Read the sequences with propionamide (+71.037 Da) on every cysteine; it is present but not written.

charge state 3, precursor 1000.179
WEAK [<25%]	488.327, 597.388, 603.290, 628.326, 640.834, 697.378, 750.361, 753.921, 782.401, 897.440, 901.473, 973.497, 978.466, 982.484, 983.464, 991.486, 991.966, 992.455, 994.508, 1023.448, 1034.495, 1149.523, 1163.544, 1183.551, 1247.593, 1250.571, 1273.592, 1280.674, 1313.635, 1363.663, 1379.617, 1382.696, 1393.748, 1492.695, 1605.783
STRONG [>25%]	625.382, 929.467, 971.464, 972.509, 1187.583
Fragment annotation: 897.440 is y8+ | 1034.495 is y9+ | 1149.523 is y10+ | 1250.571 is y11+ | 1379.617 is y12+ | 1492.695 is y13+ | 1605.783 is y14+ | 973.497 is y17++ | 1187.583 is y21++ | 488.327 is b4+ | 625.382 is b5+ | 1280.674 is b11+ | 640.834 is b11++ | 1393.748 is b12+ | 697.378 is b12++ | 753.921 is b13++ | 1247.593 is y22-NH3++ | 597.388 is a5+ | 994.508 is precursor-NH3+++
Sequence: KFVIHPESN[+0.9840]NLIIIETDHNAYTEATK
Confidence in the match: 0.80
Close rivals: KFVIHPESNN[+0.9840]LIIIETDHNAYTEATK (0.05)
Source protein: Splicing factor 3B subunit 3 (SF3B3, Q15393)
Species: Homo sapiens
Measured neutral mass: 2997.515 Da

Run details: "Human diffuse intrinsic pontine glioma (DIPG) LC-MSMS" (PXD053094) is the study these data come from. Taxonomy: Homo sapiens. The study examines how H3.3K27M oncohistones drive CREB5/ID1 expression to sustain stem-like states in diffuse intrinsic pontine glioma cells, and how CREB5 cooperates with BRG1. Flag-tag immunoprecipitation coupled with mass spectrometry was used to identify interaction partners of a Flag-tagged bait, compared with an empty-vector control. Recorded for this sample: material: anti-Flag immunoprecipitate from whole-cell lysate; extract: Flag affinity pull-down, SDS-PAGE gel bands. Digestion protease: trypsin. Spectra were recorded on Q Exactive HF using HCD fragmentation.